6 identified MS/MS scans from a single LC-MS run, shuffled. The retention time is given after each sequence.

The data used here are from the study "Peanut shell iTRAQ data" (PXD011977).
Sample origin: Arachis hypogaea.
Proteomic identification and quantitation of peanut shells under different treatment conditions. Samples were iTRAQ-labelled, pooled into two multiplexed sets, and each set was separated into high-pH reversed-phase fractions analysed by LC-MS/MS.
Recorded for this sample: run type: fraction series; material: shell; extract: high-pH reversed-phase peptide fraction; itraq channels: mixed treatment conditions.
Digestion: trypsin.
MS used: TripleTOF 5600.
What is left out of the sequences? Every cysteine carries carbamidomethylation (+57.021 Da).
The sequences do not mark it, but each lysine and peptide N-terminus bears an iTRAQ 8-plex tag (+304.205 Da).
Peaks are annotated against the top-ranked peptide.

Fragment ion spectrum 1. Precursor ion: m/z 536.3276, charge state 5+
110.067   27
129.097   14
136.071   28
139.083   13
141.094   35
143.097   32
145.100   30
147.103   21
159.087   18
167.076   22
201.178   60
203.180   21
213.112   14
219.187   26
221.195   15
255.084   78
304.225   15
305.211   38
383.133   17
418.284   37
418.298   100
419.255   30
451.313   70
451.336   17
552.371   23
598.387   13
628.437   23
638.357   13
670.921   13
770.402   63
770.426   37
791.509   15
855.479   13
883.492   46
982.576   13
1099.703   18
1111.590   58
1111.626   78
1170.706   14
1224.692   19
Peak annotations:
451.313 → y1
1099.703 → y4
670.921 → y7^2+
419.255 → b1
770.402 → b4
883.492 → b5
982.576 → b6
1111.590 → b7
1224.692 → b8
638.357 → b3-17
305.211 → tag ion
Matches:
- NHVDLVELLGIADTKK	0.99
Recorded at 34.6 min

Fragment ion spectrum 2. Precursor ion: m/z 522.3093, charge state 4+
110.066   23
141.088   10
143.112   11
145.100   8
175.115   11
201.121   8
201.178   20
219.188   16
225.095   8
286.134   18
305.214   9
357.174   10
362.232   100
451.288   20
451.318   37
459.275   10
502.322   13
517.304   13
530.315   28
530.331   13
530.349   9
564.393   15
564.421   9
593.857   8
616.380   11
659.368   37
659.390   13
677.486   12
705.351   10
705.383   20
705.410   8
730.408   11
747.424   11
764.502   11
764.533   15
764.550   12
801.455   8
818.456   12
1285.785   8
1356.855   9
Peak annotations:
451.318 → y1
564.393 → y2
677.486 → y3
764.533 → y4
451.288 → y5^2+
593.857 → y8^2+
1285.785 → y9
362.232 → b1
530.331 → b3
659.368 → b4
730.408 → b5
801.455 → b6
705.383 → b12^2+
818.456 → b14^2+
502.322 → a3
305.214 → tag ion
Matches:
- GPAEAAVDAVHSLLK	0.99
Recorded at 42.0 min

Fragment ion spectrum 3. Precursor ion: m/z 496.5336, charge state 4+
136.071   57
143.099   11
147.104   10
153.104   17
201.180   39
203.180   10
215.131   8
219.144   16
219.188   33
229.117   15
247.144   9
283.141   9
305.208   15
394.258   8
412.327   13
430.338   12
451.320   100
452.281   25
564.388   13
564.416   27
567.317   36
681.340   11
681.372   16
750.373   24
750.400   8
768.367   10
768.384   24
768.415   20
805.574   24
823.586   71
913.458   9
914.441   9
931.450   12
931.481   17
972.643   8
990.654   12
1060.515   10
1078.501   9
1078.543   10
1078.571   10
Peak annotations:
451.320 → y1
452.281 → b1
567.317 → b2
681.340 → b3
768.384 → b4
931.450 → b5
1078.501 → b6
750.373 → b4-18
1060.515 → b6-18
Matches:
- FDNSYFVELLK	0.99
Recorded at 48.4 min

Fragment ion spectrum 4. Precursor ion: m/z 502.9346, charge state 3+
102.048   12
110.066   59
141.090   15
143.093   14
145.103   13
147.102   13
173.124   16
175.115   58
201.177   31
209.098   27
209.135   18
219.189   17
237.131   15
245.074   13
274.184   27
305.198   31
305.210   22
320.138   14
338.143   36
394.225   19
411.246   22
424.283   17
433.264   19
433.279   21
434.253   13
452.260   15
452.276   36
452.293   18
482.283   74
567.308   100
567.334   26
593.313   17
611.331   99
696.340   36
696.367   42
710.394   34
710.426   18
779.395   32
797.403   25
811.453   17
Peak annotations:
274.184 → y2
411.246 → y3
482.283 → y4
611.331 → y5
710.394 → y6
811.453 → y7
452.276 → b1
567.308 → b2
696.340 → b3
797.403 → b4
394.225 → y3-17
593.313 → y5-18
779.395 → b4-18
424.283 → a1
338.143 → internal EAH
305.210 → tag ion
Matches:
- FDETVEAHVR	0.99
Recorded at 14.2 min

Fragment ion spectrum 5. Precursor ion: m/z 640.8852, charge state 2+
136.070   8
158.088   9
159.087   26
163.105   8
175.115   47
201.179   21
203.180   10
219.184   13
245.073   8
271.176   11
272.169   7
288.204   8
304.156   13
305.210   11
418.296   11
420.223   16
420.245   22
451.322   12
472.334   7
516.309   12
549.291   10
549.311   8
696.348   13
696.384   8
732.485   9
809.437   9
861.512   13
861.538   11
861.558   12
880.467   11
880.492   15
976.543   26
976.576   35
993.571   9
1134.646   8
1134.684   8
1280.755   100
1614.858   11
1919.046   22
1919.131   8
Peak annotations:
288.204 → y2
472.334 → y4
732.485 → y6
861.512 → y7
420.245 → b1
549.291 → b2
696.348 → b3
809.437 → b4
880.467 → b5
993.571 → b6
271.176 → y2-17
1280.755 → prec
Matches:
- DEFLALLR	0.99
Recorded at 41.8 min

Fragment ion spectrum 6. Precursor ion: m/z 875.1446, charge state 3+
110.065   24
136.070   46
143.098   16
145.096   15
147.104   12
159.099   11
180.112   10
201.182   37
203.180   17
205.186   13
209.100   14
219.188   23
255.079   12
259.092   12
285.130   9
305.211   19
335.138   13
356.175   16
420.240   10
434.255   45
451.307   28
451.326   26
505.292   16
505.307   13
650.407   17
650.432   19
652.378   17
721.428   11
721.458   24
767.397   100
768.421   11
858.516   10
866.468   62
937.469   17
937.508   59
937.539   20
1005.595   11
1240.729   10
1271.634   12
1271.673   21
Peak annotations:
451.326 → y1
650.407 → y3
721.458 → y4
858.516 → y5
1005.595 → y6
434.255 → b1
505.292 → b2
652.378 → b3
767.397 → b4
866.468 → b5
937.508 → b6
1271.634 → b9
335.138 → internal YGN
356.175 → internal AFH
Matches:
- EAFDVAYGNIYAFHAAQK	0.99
Recorded at 32.4 min